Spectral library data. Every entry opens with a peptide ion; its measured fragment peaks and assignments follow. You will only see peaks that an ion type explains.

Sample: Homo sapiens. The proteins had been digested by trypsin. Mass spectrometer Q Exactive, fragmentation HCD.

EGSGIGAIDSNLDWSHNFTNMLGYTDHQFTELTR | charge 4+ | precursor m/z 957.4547
313.118=98 "b4-H2O"
331.129=59 "b4"
357.181=12 "int. GAID"
389.254=18 "y3"
416.219=100 "a5"
426.203=48 "b5-H2O"
430.196=16 "int. IDSN"
444.215=36 "b5"
483.225=80 "b6-H2O"
516.274=44 "y8++"
544.277=13 "a7"
554.264=56 "b7-H2O"
572.274=13 "b7"
619.348=20 "y5"
624.313=19 "y10++"
667.350=11 "b8-H2O"
705.848=19 "y11++"
734.361=43 "y12++"
766.419=51 "y6"
790.903=23 "y13++"
856.414=16 "y14++"
866.741=12 "y21+++"
894.478=50 "y7"
963.960=24 "y16++"
1031.533=56 "y8"
1037.488=22 "y17++"
1094.507=43 "y18++"
1146.573=42 "y9"
1163.037=43 "y19++"
1206.548=53 "y20++"
1247.616=58 "y10"
1410.702=24 "y11"
1467.683=99 "y12"
1580.758=28 "y13"
How sure: very high, 99%

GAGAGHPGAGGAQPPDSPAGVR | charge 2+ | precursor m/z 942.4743
167.094=2 "int. GH-CO"
175.121=7 "y1"
195.090=2 "int. GH"
235.122=4 "int. HP"
423.214=33 "a6"
433.198=11 "b6-H2O"
451.208=74 "b6"
499.306=4 "y5"
539.264=7 "y11-NH3++"
548.264=4 "b7"
586.339=42 "y6"
605.285=3 "b8"
676.323=9 "b9"
717.372=20 "y16++"
733.341=5 "b10"
776.880=5 "y17-H2O++"
785.895=6 "y17++"
790.356=2 "b11"
798.403=4 "y8"
814.414=6 "y18++"
849.913=2 "y19++"
861.406=8 "b12"
878.441=12 "y20++"
895.475=41 "y9"
933.459=8 "p-H2O++"
933.955=11 "p-NH3++"
989.469=29 "b13"
1023.531=5 "y10"
1094.547=3 "y11"
1151.568=4 "y12"
1208.626=13 "y13"
1279.623=4 "y14"
1281.588=2 "b16-NH3"
1298.592=17 "b16"
1336.668=10 "y15"
1385.605=3 "b17"
1433.710=100 "y16"
How sure: very high, 99%

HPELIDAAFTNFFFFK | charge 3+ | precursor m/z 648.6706
201.125=12 "int. ID-CO"
216.102=16 "int. TN"
227.105=9 "int. PE"
229.122=6 "int. ID"
231.113=7 "int. FT-H2O"
235.121=43 "b2"
249.123=11 "int. FT"
267.153=13 "int. FF-CO"
294.184=45 "y2"
295.150=14 "int. FF"
295.671=6 "b5++"
340.192=17 "int. PEL"
346.156=20 "b3-H2O"
353.185=11 "b6++"
363.169=16 "int. FTN"
364.166=10 "b3"
409.192=22 "int. NFF"
441.258=45 "y3"
459.237=6 "b4-H2O"
477.249=33 "b4"
540.277=7 "y8-H2O++"
548.281=9 "b10++"
588.320=35 "y4"
590.330=20 "b5"
669.828=6 "b12-H2O++"
670.330=10 "b12-NH3++"
687.352=31 "b6-H2O"
705.363=68 "b6"
735.398=38 "y5"
776.399=81 "b7"
819.442=15 "a8"
829.430=27 "b8-H2O"
832.418=9 "y6-NH3"
847.440=100 "b8"
849.445=63 "y6"
933.453=11 "y7-NH3"
950.487=75 "y7"
994.497=19 "b9"
1097.564=37 "y8"
How sure: very high, 99%